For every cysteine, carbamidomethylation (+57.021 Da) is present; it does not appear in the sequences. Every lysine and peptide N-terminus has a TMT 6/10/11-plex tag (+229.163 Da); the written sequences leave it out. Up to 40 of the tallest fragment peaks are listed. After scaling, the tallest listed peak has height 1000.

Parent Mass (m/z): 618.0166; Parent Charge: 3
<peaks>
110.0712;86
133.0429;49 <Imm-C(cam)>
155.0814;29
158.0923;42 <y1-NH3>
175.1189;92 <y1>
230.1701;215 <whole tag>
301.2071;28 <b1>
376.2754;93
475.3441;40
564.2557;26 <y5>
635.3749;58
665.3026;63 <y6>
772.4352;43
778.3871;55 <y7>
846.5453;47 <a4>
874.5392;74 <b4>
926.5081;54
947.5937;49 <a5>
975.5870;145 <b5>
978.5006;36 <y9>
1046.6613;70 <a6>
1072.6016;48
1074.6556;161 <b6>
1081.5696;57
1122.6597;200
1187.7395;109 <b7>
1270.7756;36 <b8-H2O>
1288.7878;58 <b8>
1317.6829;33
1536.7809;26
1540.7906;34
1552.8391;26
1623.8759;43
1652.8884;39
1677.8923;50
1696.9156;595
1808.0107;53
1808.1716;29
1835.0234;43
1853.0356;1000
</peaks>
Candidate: AKSETVLTCATGR 99%
PTMs: only the fixed ones
Chemical formula: C72[13C]8H140N20[15N]2O25S
Calculated monoisotopic mass: 1851.0290 Da
Precursor mass error: -0.5 ppm
Matched intensity: 34%
From protein: Integrin alpha-3 (ITGA3, P26006)
Position in protein: 896-908
Taxon: Homo sapiens

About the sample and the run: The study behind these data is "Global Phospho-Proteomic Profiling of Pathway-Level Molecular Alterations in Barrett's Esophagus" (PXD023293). Sample origin: Homo sapiens. Experimental condition: material: esophageal biopsy; multiplexed: Barrett's esophagus, paired adjacent normal and non-Barrett's control biopsies. Digestion of the proteins employed trypsin. The mass spectrometer was Q Exactive HF-X. Where isotope peaks gave a fragment's charge, it was converted to its singly charged m/z.